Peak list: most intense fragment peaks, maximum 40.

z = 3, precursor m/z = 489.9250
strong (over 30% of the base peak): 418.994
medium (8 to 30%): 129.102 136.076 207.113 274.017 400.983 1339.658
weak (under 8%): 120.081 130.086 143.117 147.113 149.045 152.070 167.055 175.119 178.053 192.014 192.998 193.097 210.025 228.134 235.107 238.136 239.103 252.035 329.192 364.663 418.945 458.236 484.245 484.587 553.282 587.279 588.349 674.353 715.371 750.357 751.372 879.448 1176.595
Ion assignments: 175.119 -> y1 +R, 329.192 -> y3 +GP, 458.236 -> y4 +E, 587.279 -> y5 +E, 715.371 -> y6 +K, 553.282 -> y9(2+) +LNY, 1176.595 -> y10 +A, 1339.658 -> y11 +Y, 484.245 -> precursor-NH3(3+), 136.076 -> immonium Y
Candidate sequences: {"KYALNYKEEGPR": "99%"}
Theoretical neutral mass: 1466.7518 Da
Precursor mass error: +0.9 ppm
Intensity explained: 18%
Bond coverage: 8 of 11
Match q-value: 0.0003
Protein match: S1/P1 Nuclease (SAMN05444388_110104, A0A1M5SRC4)
Location: 62-73
Protein's organism: Flavobacterium johnsoniae
Precursor neutral mass: 1466.753 Da

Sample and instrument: Sample from Flavobacterium johnsoniae. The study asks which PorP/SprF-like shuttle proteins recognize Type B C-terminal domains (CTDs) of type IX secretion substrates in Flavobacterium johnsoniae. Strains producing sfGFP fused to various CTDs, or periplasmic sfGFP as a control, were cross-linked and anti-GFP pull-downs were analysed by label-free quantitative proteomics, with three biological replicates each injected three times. Recorded for this sample: strain: CJ1827 (streptomycin-resistant derivative of ATCC 17061); material: cell lysate; medium: Casitone Yeast Extract (CYE); extract: anti-GFP co-immunoprecipitation after DSSO cross-linking. For digestion, trypsin was used. Instrument of acquisition: Q Exactive Plus. Fragments with a clear isotope pattern were recalculated as singly charged ions.